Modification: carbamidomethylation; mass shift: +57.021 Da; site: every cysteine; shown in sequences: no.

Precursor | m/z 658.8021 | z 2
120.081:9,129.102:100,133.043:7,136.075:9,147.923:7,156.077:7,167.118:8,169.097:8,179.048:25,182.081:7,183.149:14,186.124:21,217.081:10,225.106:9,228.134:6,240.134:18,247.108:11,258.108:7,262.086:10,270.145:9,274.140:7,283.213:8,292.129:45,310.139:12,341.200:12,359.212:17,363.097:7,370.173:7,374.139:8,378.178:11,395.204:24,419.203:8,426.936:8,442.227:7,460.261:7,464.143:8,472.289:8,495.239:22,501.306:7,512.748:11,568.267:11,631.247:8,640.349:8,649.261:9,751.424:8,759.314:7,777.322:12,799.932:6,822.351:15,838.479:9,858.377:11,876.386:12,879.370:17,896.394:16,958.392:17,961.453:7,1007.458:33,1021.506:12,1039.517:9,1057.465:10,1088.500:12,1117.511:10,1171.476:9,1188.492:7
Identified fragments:
y1 182.081
y2 310.139
y8 958.392
y9 1057.465
y10 1188.492
b3 359.212
b4 460.261
b7 822.351
b8 879.370
b9 1007.458
b10^2 568.267
y2-H2O 292.129
y10-NH3 1171.476
b3-H2O 341.200
b9-H2O^2 495.239
b10-H2O 1117.511
internal CSD 363.097
internal TCSD 464.143
C(cam) immonium 133.043
Y immonium 136.075
Rank 1: KMVTCSDGKQY
Match confidence: firm
PTMs: only the fixed ones
Elemental formula: C54H89N15O19S2
Monoisotopic mass: 1315.5901 Da
Matched intensity: 34%
Source protein: LDL receptor repeat-containing protein egg-1 (egg-1, Q09967)
Position in protein: 341-351
Observed mass: 1315.590 Da
Order taken from the database: C5-D7

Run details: Organism(s): Caenorhabditis elegans. Conditions of this sample: strain: syp-4::ha(ie29); gfp::cosa-1(meIs8); genotype: HA-tagged SYP-4, GFP-tagged COSA-1; material: meiotic nuclei from germline; time: young adult (48 hours after L1); medium: peptone-enriched nematode growth medium with E. coli OP50; treatment: bait: anti-HA antibody (SYP-4::HA); extract: anti-HA immunoprecipitation, in-gel digestion. Digest: chymotrypsin.